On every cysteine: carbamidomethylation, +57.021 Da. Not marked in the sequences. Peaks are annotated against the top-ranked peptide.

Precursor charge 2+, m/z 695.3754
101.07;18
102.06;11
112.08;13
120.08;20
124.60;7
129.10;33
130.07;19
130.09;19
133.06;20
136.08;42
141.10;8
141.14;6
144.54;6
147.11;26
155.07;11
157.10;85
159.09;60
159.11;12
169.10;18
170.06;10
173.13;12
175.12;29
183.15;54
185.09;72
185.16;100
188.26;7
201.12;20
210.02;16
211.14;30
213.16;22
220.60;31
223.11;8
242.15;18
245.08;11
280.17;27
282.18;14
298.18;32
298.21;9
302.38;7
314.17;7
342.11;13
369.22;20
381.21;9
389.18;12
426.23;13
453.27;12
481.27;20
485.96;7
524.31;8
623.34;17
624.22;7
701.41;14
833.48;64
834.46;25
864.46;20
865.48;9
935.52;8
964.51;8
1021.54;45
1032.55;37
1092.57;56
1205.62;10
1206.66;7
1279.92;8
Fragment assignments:
147.11  y1 +K
381.21  y3 +AY
623.34  y5 +LE
833.48  y7 +PI
964.51  y8 +M
1021.54  y9 +G
1092.57  y10 +A
185.09  b2 +SP
298.18  b3 +I
369.22  b4 +A
426.23  b5 +G
129.10  y1-H2O
130.09  y1-NH3
280.17  b3-H2O
157.10  a2
242.15  internal IAG
314.17  internal LEA
453.27  internal PILE
524.31  internal PILEA
102.06  imm E
136.08  imm Y
First choice: SPIAGMPILEAYK - 99%
Molecular formula: C64H104N14O18S
Calculated monoisotopic mass: 1388.7374 Da
Matched intensity: 44%
Backbone bonds with an ion: 8 of 12
Observed mass: 1388.736 Da

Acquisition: Digestion protease: trypsin. Spectra from Orbitrap Fusion. Fragment peaks have been charge-reduced to 1+ wherever their charge could be determined.